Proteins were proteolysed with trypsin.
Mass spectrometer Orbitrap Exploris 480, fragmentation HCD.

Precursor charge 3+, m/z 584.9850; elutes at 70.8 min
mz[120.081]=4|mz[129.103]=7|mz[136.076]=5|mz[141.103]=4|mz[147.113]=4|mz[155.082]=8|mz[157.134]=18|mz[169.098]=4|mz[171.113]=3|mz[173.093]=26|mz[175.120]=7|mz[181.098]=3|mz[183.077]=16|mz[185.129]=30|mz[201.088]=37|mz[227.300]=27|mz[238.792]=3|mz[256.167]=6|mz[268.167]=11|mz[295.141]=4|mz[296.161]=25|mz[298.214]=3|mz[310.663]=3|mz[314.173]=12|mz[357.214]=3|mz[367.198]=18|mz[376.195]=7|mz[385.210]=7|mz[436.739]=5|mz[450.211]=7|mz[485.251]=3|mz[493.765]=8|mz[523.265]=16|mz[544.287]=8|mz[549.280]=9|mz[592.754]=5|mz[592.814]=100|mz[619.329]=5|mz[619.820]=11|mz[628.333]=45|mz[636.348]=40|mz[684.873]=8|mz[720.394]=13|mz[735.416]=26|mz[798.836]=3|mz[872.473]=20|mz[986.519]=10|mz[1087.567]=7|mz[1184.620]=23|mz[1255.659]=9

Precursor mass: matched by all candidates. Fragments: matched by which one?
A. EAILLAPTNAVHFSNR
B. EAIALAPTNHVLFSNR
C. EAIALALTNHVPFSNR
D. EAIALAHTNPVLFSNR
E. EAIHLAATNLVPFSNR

Candidate B: EAIALAPTNHVLFSNR.

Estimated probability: 0.99
Fragment matches:
175.120  y1+
376.195  y3+
523.265  y4+
636.348  y5+
735.416  y6+
872.473  y7+
436.739  y7++
986.519  y8+
493.765  y8++
1087.567  y9+
544.287  y9++
1184.620  y10+
592.814  y10++
1255.659  y11+
628.333  y11++
684.873  y12++
720.394  y13++
201.088  b2+
314.173  b3+
385.210  b4+
485.251  y8-NH3++
619.820  y11-NH3++
183.077  b2-H2O+
296.161  b3-H2O+
367.198  b4-H2O+
173.093  a2+
357.214  a4+
141.103  internal-AP-CO
157.134  internal-AI-CO
169.098  internal-AP
185.129  internal-AI
256.167  internal-AIA
298.214  internal-IAL
450.211  internal-PTNH
549.280  internal-PTNHV
120.081  imm(F)